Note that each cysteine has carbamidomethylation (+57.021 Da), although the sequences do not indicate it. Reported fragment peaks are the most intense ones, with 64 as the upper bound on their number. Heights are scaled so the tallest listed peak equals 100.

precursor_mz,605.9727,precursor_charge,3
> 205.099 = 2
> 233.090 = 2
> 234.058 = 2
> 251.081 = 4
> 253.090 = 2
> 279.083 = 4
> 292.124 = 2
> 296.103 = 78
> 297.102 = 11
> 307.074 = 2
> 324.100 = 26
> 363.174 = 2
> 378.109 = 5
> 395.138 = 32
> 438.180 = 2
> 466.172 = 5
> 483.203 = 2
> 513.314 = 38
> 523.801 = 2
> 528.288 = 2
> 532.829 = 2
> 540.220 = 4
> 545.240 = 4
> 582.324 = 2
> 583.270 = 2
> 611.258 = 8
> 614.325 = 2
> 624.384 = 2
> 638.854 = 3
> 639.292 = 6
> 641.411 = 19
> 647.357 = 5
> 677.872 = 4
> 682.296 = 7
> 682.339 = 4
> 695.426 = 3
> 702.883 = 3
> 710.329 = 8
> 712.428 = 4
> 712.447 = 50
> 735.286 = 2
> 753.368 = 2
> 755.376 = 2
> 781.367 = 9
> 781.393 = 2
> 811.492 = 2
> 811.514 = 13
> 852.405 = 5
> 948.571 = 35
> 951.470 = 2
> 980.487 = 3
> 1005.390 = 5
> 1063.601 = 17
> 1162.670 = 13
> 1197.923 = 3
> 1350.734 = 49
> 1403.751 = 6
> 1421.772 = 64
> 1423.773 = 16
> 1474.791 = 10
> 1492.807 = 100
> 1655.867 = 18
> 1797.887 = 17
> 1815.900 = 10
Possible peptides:
#1 CYAAGMVDHVAKPIQR	99%
Theoretical neutral mass: 1814.8920 Da
Matched intensity: 78%
Measured neutral mass: 1814.896 Da
Fragment matches:
513.31,y4
641.41,y5
712.45,y6
811.51,y7
948.57,y8
1063.60,y9
1162.67,y10
647.36,y11++
1350.73,y12
1421.77,y13
1492.81,y14
1655.87,y15
324.10,b2
395.14,b3
466.17,b4
1005.39,b9
624.38,y5-NH3
695.43,y6-NH3
1403.75,y13-H2O
1474.79,y14-H2O
296.10,a2
438.18,a4
1815.90,p
483.20,internal MVDH

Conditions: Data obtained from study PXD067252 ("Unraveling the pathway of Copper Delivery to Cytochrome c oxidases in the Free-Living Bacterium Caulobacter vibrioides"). Taxon: Caulobacter vibrioides NA1000. Sample conditions: strain: NA1000; material: whole cells. Enzyme: trypsin. The spectra were recorded on timsTOF Pro.